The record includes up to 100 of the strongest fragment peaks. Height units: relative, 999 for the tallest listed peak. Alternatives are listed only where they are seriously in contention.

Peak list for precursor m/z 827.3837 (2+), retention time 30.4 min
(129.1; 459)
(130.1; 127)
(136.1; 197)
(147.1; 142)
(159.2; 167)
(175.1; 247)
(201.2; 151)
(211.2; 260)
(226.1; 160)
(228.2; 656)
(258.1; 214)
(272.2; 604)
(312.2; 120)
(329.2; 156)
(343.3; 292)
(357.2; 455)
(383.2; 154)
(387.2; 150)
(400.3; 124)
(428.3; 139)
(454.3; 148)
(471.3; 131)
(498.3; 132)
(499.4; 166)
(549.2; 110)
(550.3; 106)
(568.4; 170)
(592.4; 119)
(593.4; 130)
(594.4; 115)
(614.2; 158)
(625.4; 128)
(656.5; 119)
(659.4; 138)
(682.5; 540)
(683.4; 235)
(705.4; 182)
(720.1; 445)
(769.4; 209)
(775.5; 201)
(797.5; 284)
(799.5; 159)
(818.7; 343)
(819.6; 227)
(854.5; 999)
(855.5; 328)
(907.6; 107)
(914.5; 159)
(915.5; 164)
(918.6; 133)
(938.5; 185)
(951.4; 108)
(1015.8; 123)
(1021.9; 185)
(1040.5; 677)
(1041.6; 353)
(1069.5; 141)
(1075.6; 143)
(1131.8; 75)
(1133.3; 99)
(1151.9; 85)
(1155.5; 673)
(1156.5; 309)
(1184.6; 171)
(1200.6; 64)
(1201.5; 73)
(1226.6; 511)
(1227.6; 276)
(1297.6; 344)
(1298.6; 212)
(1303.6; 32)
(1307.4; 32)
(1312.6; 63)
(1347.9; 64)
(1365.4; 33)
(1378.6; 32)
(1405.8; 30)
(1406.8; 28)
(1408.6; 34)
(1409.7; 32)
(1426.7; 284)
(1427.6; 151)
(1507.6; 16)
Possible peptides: {"VQEAADWGDGGPQAPR": "99%"}
Formula: C70H104N22O25; Theoretical neutral mass: 1652.7543 Da; Bond coverage: 14 of 15; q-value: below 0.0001; Source protein: Crystallin beta-gamma domain containing 2 (Crybg2, A0A2I3BQG2); Species: Mus musculus; Measured neutral mass: 1652.753 Da
Explained peaks: 159.2 imm. W, 175.1 y1+, 211.2 b2-NH3+, 228.2 b2+, 272.2 y2+, 329.2 a3+, 343.3 y3+, 357.2 b3+, 400.3 a4+, 428.3 b4+, 454.3 y4-NH3+, 471.3 y4+, 499.4 b5+, 568.4 y5+, 614.2 b6+, 625.4 y6+, 682.5 y7+, 683.4 y7+ isotope, 797.5 y8+, 818.7 precursor-H2O++, 854.5 y9+, 855.5 y9+ isotope, 1040.5 y10+, 1041.6 y10+ isotope, 1069.5 b11-NH3+, 1155.5 y11+, 1156.5 y11+ isotope, 1226.6 y12+, 1227.6 y12+ isotope, 1297.6 y13+, 1298.6 y13+ isotope, 1408.6 y14-H2O+, 1409.7 y14-H2O+ isotope, 1426.7 y14+, 1427.6 y14+ isotope

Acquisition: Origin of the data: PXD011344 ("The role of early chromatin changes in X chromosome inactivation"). The origin of the sample is Mus musculus. Sample conditions: strain: TX1072 female embryonic stem cell line or derived clone; material: embryonic stem cell nuclear extract; extract: anti-FLAG immunoprecipitation, on-bead digest. Peptides were generated by digestion with trypsin. These are HCD spectra acquired on Orbitrap Fusion. Fragment masses are of low resolution, good to about 0.5 m/z.